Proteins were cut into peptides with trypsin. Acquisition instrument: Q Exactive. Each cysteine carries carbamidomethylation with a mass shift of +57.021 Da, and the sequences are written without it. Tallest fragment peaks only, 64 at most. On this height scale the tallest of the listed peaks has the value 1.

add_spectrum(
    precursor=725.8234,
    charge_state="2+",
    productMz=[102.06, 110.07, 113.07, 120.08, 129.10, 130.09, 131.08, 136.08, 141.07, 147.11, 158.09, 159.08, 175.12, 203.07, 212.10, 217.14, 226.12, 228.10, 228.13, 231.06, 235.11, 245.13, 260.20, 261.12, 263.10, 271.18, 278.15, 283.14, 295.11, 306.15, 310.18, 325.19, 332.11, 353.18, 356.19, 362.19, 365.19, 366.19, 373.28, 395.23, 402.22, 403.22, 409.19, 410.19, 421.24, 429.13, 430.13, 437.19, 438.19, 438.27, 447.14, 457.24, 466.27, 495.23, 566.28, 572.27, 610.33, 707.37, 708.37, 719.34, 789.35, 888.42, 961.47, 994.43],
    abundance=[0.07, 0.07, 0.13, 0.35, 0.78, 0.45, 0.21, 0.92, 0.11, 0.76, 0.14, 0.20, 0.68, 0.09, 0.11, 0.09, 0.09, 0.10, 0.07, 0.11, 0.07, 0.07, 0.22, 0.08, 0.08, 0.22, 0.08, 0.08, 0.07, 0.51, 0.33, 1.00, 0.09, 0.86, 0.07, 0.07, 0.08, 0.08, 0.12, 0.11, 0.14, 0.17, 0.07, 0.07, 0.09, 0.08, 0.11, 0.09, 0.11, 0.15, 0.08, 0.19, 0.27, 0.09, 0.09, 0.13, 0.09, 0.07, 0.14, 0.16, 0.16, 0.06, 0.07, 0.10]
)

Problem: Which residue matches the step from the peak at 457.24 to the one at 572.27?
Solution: The interval measures 115.03 and matches aspartate (D), residue mass 115.03.

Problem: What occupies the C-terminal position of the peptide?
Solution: K, lysine.

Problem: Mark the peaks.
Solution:
y1	147.11
y2	310.18
y3	457.24
y4	572.27
y5	719.34
y7	961.47
b2	159.08
y1-H2O	129.10
y1-NH3	130.09
b2-H2O	141.07
b3-H2O	228.10
a2	131.08
internal-SDE	332.11
imm(E)	102.06
imm(F)	120.08
imm(Y)	136.08

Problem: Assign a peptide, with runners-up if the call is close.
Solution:
* GTSDENKFDFYK	90%

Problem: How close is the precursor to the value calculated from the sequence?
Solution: With a calculated m/z of 725.8279, the error comes to -6.2 ppm.

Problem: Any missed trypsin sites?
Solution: Yes; the enzyme missed 1, after K7.